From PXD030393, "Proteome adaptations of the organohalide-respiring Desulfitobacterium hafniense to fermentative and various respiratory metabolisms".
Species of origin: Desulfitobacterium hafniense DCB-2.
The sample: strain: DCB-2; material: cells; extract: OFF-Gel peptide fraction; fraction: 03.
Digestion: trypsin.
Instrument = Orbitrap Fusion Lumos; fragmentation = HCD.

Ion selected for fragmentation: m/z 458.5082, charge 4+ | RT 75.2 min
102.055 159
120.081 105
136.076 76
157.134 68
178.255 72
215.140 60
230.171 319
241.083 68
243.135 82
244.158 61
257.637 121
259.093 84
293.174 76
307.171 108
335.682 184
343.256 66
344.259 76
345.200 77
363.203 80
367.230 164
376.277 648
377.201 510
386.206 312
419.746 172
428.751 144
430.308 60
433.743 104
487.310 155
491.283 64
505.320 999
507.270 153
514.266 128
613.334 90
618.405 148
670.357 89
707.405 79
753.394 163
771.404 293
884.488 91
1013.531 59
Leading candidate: [TMT6plex]-HM[Oxidation]VGTIEEAIEK[TMT6plex] [98%]
PTMs: a TMT 6/10/11-plex tag on the N-terminus, oxidation on M2 and a TMT 6/10/11-plex tag on K12
Bond coverage: 10 of 11
Organism: Desulfitobacterium hafniense
Neutral mass: 1830.004 Da
Stretches of unproven order: E8-A9
Fragment matches: imm. E at 102.055, TI internal at 215.140, intact tag at 230.171, EE-H2O internal at 241.083, IE internal at 243.135, y2-H2O^2 at 244.158, b2^2 at 257.637, EE internal at 259.093, b3^2 at 307.171, b4^2 at 335.682, b1 at 367.230, y1 at 376.277, b5-H2O^2 at 377.201, b5^2 at 386.206, b6-H2O^2 at 433.743, y2-H2O at 487.310, y2 at 505.320, b7^2 at 507.270, b2 at 514.266, b3 at 613.334, y3 at 618.405, b4 at 670.357, b5-CH4SO at 707.405, b5-H2O at 753.394, b5 at 771.404, b6 at 884.488, b7 at 1013.531